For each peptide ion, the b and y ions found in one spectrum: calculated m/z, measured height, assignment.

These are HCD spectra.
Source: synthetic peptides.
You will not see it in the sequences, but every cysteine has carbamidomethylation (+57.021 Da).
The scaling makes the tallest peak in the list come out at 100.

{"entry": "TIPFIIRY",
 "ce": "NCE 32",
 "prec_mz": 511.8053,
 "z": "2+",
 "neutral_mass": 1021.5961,
 "ms2": {"182.081": [3, "y1"], "215.139": [10, "b2"], "338.182": [3, "y2"], "404.739": [75, "y6^2"], "451.266": [14, "y3"], "564.350": [57, "y4"], "711.419": [59, "y5"], "808.472": [100, "y6"]}}

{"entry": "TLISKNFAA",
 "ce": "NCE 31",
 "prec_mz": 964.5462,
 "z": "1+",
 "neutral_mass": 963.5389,
 "ms2": {"215.139": [100, "b2"], "328.223": [50, "b3"], "415.255": [32, "b4"], "550.298": [60, "y5"], "637.330": [63, "y6"], "657.393": [69, "b6"], "804.461": [60, "b7"]}}

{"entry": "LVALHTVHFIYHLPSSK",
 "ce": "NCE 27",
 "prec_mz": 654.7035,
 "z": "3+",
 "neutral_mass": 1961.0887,
 "ms2": {"147.113": [5, "y1"], "213.160": [38, "b2"], "234.145": [5, "y2"], "284.197": [26, "b3"], "321.177": [3, "y3"], "334.690": [5, "y6^2"], "397.281": [3, "b4"], "416.222": [6, "y7^2"], "418.230": [52, "y4"], "436.261": [20, "b8^2"], "472.764": [2, "y8^2"], "509.795": [27, "b9^2"], "531.314": [15, "y5"], "534.340": [5, "b5"], "546.298": [11, "y9^2"], "566.337": [11, "b10^2"], "614.827": [9, "y10^2"], "635.388": [3, "b6"], "647.869": [6, "b11^2"], "664.362": [3, "y11^2"], "668.373": [17, "y6"], "714.885": [18, "y12^2"], "716.398": [16, "b12^2"], "734.456": [5, "b7"], "772.940": [8, "b13^2"], "783.415": [48, "y13^2"], "821.467": [1, "b14^2"], "831.436": [33, "y7"], "839.957": [22, "y14^2"], "871.515": [10, "b8"], "875.475": [100, "y15^2"], "925.010": [15, "y16^2"], "944.520": [13, "y8"], "1018.583": [4, "b9"], "1091.588": [8, "y9"], "1131.667": [3, "b10"], "1228.647": [8, "y10"], "1294.731": [4, "b11"], "1327.716": [2, "y11"], "1428.763": [2, "y12"]}}